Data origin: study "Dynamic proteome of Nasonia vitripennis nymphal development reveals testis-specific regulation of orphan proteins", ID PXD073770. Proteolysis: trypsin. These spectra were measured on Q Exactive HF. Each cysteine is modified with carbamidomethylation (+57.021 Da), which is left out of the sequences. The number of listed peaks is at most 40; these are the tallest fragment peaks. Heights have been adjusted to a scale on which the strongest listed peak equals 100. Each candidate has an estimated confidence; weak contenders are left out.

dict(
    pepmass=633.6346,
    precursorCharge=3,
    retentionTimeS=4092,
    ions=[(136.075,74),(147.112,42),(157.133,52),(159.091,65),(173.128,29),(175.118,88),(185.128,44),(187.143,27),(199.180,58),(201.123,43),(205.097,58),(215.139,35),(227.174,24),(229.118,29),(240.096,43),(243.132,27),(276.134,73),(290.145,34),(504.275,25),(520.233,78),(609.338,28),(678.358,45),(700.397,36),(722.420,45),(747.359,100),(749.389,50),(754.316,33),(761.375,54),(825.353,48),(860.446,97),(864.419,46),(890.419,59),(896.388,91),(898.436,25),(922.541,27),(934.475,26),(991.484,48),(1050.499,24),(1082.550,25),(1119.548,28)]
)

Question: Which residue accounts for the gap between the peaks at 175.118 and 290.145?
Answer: Gap: 115.027 | Match: aspartate (D) | Residue mass: 115.027

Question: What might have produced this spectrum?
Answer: {"MHQEDLAALEQLTEDR": 0.99}

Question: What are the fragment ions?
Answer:
y1: 175.118
y2: 290.145
y4: 520.233
b6: 754.316
y6: 761.375
b7: 825.353
y7: 890.419
b8: 896.388

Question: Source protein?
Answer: non-specific serine/threonine protein kinase (A0A7M7LTR7), residues 394 to 409; the same sequence is also encoded elsewhere (other genes: 4).

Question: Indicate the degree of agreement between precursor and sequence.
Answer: Taking 633.6353 as the calculated m/z, the error equals -1.1 ppm.

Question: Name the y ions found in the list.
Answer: y1, y2, y4, y6 and y7.